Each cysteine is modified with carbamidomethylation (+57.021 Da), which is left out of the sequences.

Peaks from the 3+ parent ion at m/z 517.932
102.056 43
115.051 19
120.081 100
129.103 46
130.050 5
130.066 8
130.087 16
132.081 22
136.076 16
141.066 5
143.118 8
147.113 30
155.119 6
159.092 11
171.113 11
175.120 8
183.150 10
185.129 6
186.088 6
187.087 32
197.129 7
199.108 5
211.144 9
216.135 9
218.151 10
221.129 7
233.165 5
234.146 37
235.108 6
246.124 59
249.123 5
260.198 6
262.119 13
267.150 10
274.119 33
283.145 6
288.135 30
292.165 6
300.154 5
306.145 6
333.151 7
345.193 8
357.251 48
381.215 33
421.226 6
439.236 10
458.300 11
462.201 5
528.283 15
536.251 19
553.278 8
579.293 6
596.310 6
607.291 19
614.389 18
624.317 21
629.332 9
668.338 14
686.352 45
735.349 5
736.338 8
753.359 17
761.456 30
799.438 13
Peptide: KYFNAEIGTFFSK [secure]
Chemical formula: C75H106N16O20
Share of listed intensity explained: 61%
Bonds covered: 11 of 12
From protein: Alanine--tRNA ligase (ALA1, Q7SHP9)
Residues: 484-496
Measured neutral mass: 1550.774 Da
Marked peaks: 147.113: y1, 234.146: y2, 381.215: y3, 528.283: y4, 629.332: y5, 686.352: y6, 799.438: y7, 292.165: b2, 439.236: b3, 553.278: b4, 624.317: b5, 753.359: b6, 129.103: y1-18, 130.087: y1-17, 216.135: y2-18, 668.338: y6-18, 421.226: b3-18, 536.251: b4-17, 607.291: b5-17, 735.349: b6-18, 736.338: b6-17, 143.118: internal IG-28, 171.113: internal IG, 186.088: internal NA, 221.129: internal TF-28, 235.108: internal FS, 249.123: internal TF, 262.119: internal FN, 288.135: internal GTF-18, 300.154: internal EIG, 306.145: internal GTF, 462.201: internal FNAE, 102.056: Imm-E, 120.081: Imm-F, 136.076: Imm-Y

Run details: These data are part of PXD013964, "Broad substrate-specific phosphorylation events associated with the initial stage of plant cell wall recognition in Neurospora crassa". Material from Neurospora crassa was analysed. Sample conditions: strain: FGSC 2489; genotype: wild type; medium: Vogel's salts, pre-grown on 2% sucrose; treatment: D-xylose; dose: 2 mM; time: 2 minute. Digestion: trypsin. These spectra were measured on Q Exactive.